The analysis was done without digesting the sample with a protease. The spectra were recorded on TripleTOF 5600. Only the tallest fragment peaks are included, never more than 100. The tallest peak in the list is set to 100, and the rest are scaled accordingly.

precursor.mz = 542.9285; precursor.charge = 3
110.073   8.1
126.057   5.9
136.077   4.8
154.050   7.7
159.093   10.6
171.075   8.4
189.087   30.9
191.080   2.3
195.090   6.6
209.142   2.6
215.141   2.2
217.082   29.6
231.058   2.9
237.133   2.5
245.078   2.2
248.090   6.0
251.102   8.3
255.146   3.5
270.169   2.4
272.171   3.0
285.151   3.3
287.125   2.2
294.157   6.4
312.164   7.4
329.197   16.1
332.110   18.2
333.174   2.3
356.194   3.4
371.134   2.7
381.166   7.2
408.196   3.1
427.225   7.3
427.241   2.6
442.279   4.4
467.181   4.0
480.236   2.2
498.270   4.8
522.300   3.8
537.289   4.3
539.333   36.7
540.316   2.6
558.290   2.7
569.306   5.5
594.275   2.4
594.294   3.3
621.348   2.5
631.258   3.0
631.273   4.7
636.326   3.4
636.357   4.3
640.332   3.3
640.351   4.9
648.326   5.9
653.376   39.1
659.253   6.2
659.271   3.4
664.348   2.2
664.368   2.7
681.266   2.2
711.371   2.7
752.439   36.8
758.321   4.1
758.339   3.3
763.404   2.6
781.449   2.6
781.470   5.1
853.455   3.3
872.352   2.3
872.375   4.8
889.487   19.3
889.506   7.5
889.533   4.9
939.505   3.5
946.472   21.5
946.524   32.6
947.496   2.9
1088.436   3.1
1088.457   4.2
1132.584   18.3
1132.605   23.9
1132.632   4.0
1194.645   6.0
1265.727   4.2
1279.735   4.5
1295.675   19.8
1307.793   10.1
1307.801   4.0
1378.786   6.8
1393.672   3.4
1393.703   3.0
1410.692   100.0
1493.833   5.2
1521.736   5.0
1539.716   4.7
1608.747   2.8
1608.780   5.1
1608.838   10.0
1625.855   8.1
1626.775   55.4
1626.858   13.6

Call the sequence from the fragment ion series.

The precursor's neutral mass is 1625.764 Da, given m/z 542.9285 and charge 3+.

y ladder as read from the C-terminus, with water plus a proton (19.018) as the base:
y2 272.171: +253.153 = a gap, perhaps P + R
y3 329.197: +57.026 = G
y4 442.279: +113.082 = L/I
y5 539.333: +97.054 = P
y6 653.376: +114.043 = N
y7 752.439: +99.063 = V
y8 889.506: +137.067 = H
y9 946.524: +57.018 = G
y10 1132.605: +186.081 = W
y11 1295.675: +163.070 = Y
y12 1410.692: +115.017 = D
y13 1539.716: +129.024 = E
Interval from the last y ion to the full peptide (MH+): 87.05 = S

b ladder, starting at 1.007 for a proton, read from the N-terminus:
b2 217.082: +216.075 = a gap, perhaps C + L/I, or D + T, or E + S
b3 332.110: +115.028 = D
b? 1088.436: +756.326 = a gap (residues unknown)

The steps fix SEDYWGHVNPLG<gap 253.153>, where a mass stands for residues that they leave open. Each L may be isoleucine.

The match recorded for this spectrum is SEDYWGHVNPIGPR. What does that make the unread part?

253.153 Da is PR, whose residues add up to 253.154.
The peptide's calculated mass is 1625.759 Da.

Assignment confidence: 0.99
Fragment annotation:
110.07	imm. H
136.08	imm. Y
159.09	imm. W
189.09	a2
195.09	internal-GH
209.14	internal-HV-28
217.08	b2
237.13	internal-HV
245.08	internal-ED
255.15	y2-17
270.17	y5(2+)
272.17	y2
294.16	internal-GHV
312.16	y3-17
329.20	y3
332.11	b3
381.17	internal-WGH
442.28	y4
480.24	internal-WGHV
522.30	y5-17
539.33	y5
558.29	y10-17(2+)
636.36	y6-17
648.33	y11(2+)
653.38	y6
752.44	y7
889.51	y8
946.52	y9
1088.44	b9
1132.61	y10
1295.68	y11
1393.67	y12-17
1410.69	y12
1521.74	y13-18
1539.72	y13
1626.78	p